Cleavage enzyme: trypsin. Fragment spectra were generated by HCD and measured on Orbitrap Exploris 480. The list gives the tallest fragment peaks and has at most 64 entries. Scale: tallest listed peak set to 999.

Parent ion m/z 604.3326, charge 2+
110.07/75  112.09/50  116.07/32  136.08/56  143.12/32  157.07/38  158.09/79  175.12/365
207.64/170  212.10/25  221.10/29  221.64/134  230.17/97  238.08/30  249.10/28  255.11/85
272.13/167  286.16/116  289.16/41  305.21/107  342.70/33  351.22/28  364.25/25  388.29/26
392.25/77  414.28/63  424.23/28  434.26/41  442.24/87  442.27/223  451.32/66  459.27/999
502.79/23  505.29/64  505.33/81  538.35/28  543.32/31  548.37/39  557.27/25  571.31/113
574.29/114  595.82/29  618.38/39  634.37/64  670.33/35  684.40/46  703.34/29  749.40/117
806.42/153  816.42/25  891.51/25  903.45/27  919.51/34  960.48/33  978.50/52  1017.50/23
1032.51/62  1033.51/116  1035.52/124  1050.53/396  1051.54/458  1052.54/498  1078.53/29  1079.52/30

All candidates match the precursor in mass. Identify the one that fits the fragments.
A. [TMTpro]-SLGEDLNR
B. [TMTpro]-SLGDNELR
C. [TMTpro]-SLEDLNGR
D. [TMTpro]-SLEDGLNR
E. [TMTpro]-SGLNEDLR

D, i.e. [TMTpro]-SLEDGLNR. Matched b and y ions: 8 for A, 5 for B, 9 for C, 12 for D and 3 for E.

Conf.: 99%
Peak identities: 112.09 = imm. R-17, 158.09 = y(1)-17, 175.12 = y(1), 272.13 = y(2)-17, 289.16 = y(2), 305.21 = tag ion, 364.25 = a(1), 392.25 = b(1), 442.24 = y(4)-17, 459.27 = y(4), 505.33 = b(2), 557.27 = y(5)-17, 574.29 = y(5), 595.82 = precursor-17^2, 634.37 = b(3), 703.34 = y(6), 749.40 = b(4), 806.42 = b(5), 816.42 = y(7), 891.51 = a(6), 919.51 = b(6)